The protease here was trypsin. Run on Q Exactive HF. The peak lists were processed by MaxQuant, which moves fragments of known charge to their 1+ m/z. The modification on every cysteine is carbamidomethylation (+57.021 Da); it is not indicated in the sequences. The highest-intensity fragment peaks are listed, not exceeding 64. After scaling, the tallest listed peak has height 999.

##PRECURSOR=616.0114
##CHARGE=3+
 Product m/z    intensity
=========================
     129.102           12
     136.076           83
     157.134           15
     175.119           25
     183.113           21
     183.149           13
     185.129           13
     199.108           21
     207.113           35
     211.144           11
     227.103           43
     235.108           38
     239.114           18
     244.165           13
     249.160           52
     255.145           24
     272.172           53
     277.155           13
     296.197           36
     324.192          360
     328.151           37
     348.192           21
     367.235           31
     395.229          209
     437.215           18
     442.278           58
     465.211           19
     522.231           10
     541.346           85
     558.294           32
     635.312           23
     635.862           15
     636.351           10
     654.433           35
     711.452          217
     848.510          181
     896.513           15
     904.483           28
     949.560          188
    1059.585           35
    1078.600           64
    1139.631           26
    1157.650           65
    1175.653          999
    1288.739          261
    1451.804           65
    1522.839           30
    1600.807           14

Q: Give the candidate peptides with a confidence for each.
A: (pyro)-QVLAYLPETHGIVGIPR
Probability correct: 99%

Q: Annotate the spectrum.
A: 1175.65 y11, 324.19 b3, 1288.74 y12, 711.45 y7, 395.23 b4, 949.56 y9, 848.51 y8, 541.35 y5, 136.08 immonium Y, 1157.65 y11-H2O, 1451.80 y13, 1078.60 y10, 442.28 y4, 272.17 y2, 249.16 internal YL-CO, 227.10 internal PE, 235.11 internal AY, 328.15 internal PET, 296.20 a3, 207.11 internal AY-CO, 654.43 y6, 558.29 b5, 367.24 a4, 1522.84 y14, 175.12 y1, 255.15 y2-NH3, 635.31 internal PETHGI, 183.11 a2, 348.19 internal LAY, 199.11 internal PE-CO, 465.21 internal PETH, 239.11 internal TH, 635.86 y12-H2O++, 157.13 internal LA-CO, 183.15 internal LP-CO, 185.13 internal LA, 277.16 internal YL, 211.14 internal LP, 522.23 internal PETHG

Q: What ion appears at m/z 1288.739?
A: Ion y12 is the peak at m/z 1288.739: the last 12 residues (LPETHGIVGIPR), charge 1+.